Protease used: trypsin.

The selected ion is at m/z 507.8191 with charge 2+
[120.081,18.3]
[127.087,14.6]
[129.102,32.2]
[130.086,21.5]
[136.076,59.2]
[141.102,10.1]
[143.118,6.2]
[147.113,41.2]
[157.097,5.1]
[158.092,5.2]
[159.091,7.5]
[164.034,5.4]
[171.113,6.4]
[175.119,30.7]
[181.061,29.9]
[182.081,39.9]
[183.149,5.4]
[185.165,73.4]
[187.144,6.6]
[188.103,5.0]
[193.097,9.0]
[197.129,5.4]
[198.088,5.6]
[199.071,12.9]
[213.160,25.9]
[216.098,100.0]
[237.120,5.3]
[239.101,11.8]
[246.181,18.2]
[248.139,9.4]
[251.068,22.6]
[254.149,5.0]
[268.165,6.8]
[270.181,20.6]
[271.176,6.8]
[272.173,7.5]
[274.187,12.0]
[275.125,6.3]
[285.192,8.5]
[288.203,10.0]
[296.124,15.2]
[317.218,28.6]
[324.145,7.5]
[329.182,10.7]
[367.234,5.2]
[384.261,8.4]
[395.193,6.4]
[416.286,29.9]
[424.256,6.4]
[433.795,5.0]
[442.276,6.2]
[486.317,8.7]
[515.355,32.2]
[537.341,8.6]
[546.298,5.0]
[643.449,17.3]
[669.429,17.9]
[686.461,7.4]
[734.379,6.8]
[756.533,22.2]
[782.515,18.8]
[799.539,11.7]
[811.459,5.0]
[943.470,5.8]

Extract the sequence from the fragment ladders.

The 2+ precursor ion, m/z 507.8191, has neutral mass 1013.624 Da.

y ladder, starting at 19.018 for water plus a proton, read from the C-terminus:
y1 147.113: +128.095 = K
y2 246.181: +99.068 = V
y3 317.218: +71.037 = A
y4 416.286: +99.068 = V
y5 515.355: +99.069 = V
y6 686.461: +171.106 = K(+43.01)
y7 799.539: +113.078 = L/I
Whole peptide (MH+) minus the last y ion: 215.09 = a mass that would fit N + T, or Q + S

Starting from a proton (1.007), the b series reads from the N-terminus:
b2 216.098: +215.091 = a mass that would fit N + T, or Q + S
b3 329.182: +113.084 = L/I

From these steps alone: {215.091}LK[Carbamyl]VVAVK. Each L may be isoleucine.

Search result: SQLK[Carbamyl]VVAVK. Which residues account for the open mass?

The gap of 215.091 is SQ, calculated 215.091.
Whole peptide: calculated 1013.623 Da, measured 1013.624.

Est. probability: 0.90
Annotation: 129.102 -> y1-H2O, 130.086 -> y1-NH3, 147.113 -> y1, 188.103 -> a2, 198.088 -> b2-H2O, 199.071 -> b2-NH3, 216.098 -> b2, 246.181 -> y2, 270.181 -> internal VVA, 317.218 -> y3, 329.182 -> b3, 384.261 -> internal LK[Carbamyl]V, 416.286 -> y4, 515.355 -> y5, 669.429 -> y6-NH3, 686.461 -> y6, 782.515 -> y7-NH3, 799.539 -> y7